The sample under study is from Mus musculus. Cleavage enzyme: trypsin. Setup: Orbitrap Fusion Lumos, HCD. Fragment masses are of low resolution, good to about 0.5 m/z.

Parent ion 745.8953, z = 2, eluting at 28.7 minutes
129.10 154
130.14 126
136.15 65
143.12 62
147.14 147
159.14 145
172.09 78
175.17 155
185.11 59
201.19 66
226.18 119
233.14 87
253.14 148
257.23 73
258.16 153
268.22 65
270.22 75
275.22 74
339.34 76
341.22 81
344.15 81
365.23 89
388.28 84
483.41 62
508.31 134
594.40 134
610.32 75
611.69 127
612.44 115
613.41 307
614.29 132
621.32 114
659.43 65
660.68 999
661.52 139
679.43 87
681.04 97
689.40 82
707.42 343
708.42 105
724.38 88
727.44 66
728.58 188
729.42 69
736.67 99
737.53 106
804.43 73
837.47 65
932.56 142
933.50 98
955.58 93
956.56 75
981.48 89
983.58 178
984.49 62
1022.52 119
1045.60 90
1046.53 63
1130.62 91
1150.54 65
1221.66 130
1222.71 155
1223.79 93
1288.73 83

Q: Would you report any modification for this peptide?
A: No, none to report.

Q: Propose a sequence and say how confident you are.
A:
#1 LRAQGQLSEFWR: 0.99

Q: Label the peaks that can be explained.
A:
| m/z | ion |
|---|---|
| 707.42 | y5-17 |
| 983.58 | b9 |
| 175.17 | y1 |
| 253.14 | b2-17 |
| 159.14 | Imm-W |
| 508.31 | y3 or b5-18 |
| 1221.66 | y10 |
| 1022.52 | y8 |
| 708.42 | y5-17 isotope |
| 955.58 | a9 |
| 1130.62 | b10 |
| 724.38 | y5 |
| 1288.73 | a11 |
| 689.40 | y11^2+ |
| 341.22 | b3 |
| 344.15 | y2-17 |
| 270.22 | b2 |
| 1150.54 | y9 |
| 984.49 | b9 isotope |

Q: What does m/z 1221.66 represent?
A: m/z 1221.66 corresponds to y10, i.e. the last 10 residues (AQGQLSEFWR), charge 1+.

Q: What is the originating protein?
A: Cathepsin E (Ctse, P70269), residues 37 to 48.

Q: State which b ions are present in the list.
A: b2, b3, b9 and b10.

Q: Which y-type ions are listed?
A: y1, y5, y8, y9, y10 and y11.